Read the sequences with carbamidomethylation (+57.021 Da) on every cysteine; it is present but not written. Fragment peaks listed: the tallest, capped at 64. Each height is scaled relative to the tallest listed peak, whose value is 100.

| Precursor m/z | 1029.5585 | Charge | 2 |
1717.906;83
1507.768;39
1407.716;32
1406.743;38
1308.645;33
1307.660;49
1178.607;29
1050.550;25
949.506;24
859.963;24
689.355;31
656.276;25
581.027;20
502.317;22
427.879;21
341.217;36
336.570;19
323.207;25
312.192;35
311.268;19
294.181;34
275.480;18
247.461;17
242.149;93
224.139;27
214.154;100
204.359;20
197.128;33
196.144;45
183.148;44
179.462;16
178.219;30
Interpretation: QIVPITVEQTFINENGKK
ID confidence: confident, 99%
Not ruled out: nothing close
Formula: C92H152N24O29
Share of listed intensity explained: 60%
Source protein: acetyl-CoA C-acyltransferase (Fjoh_4755, A5FAL9)
Protein's organism: Flavobacterium johnsoniae
Neutral mass: 2057.102 Da
Residues the ladder does not order: Q1-I2, P4-I5, T6-V7, F11-I12, N13-K18
Marked peaks:
1717.906;83 y15
1507.768;39 y13
1407.716;32 ?
1406.743;38 ?
1308.645;33 ?
1307.660;49 y11
1178.607;29 y10
1050.550;25 y9
949.506;24 y8
859.963;24 ?
689.355;31 y6
656.276;25 ?
581.027;20 ?
502.317;22 ?
427.879;21 ?
341.217;36 b3
336.570;19 ?
323.207;25 b3-H2O
312.192;35 internal PIT
311.268;19 ?
294.181;34 internal PIT-H2O
275.480;18 ?
247.461;17 ?
242.149;93 b2
224.139;27 b2-H2O
214.154;100 a2
204.359;20 ?
197.128;33 internal VP
196.144;45 ?
183.148;44 ?
179.462;16 ?
178.219;30 ?

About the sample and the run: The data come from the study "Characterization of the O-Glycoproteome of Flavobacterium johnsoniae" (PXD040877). Sample from Flavobacterium johnsoniae UW101. Sample conditions: strain: UW101; extract: SDS-PAGE gel bands, trypsin digest. The enzyme used for digestion was trypsin. Mass spectrometer: Orbitrap Fusion Lumos.